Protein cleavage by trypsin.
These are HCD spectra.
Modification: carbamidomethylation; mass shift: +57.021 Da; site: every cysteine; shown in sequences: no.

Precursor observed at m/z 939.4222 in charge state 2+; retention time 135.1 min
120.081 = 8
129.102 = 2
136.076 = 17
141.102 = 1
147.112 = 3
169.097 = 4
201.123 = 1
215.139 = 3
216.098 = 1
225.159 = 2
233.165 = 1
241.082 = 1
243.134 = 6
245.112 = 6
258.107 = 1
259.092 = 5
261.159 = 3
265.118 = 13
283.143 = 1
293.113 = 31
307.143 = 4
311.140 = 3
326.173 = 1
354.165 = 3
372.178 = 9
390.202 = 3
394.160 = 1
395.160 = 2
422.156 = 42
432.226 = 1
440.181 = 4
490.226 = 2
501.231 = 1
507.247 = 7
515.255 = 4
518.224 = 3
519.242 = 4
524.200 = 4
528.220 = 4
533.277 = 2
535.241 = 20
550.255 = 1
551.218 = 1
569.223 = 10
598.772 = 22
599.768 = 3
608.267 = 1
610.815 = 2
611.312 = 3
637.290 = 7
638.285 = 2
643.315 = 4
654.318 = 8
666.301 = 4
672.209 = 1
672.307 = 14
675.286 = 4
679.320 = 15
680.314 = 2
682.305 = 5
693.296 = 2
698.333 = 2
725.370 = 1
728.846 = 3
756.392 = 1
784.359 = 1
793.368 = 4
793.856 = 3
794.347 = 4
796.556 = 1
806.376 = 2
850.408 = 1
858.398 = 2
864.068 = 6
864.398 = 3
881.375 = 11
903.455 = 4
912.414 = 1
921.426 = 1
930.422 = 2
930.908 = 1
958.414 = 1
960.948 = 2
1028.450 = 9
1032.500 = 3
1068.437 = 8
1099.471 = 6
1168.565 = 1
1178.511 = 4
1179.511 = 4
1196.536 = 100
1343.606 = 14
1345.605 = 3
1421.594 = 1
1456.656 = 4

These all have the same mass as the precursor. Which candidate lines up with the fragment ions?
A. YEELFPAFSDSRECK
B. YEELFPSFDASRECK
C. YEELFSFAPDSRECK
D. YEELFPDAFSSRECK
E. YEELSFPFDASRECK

A, which is YEELFPAFSDSRECK. Matched b and y ions per candidate: 18 for A, 15 for B, 14 for C, 15 for D and 10 for E.

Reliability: 0.99
Fragment annotation: 120.08 imm F; 129.10 y1-18; 136.08 imm Y; 141.10 internal PA-28; 147.11 y1; 169.10 internal PA; 215.14 internal EL-28; 233.17 internal LF-28; 241.08 internal EE-18; 243.13 internal EL; 259.09 internal EE; 261.16 internal LF; 265.12 a2; 293.11 b2; 307.14 y2; 354.17 internal EEL-18; 372.18 internal EEL; 390.20 internal ELF; 394.16 a3; 422.16 b3; 507.25 a4; 518.22 internal PAFSD; 519.24 internal EELF; 535.24 b4; 598.77 y10(2+); 654.32 a5; 672.31 y11(2+); 679.32 y5; 682.31 b5; 728.85 y12(2+); 784.36 y13-18(2+); 793.37 y13(2+); 794.35 y6; 850.41 b7; 881.38 y7; 930.42 precursor-18(2+); 930.91 precursor-17(2+); 1028.45 y8; 1099.47 y9; 1179.51 y10-17; 1196.54 y10; 1343.61 y11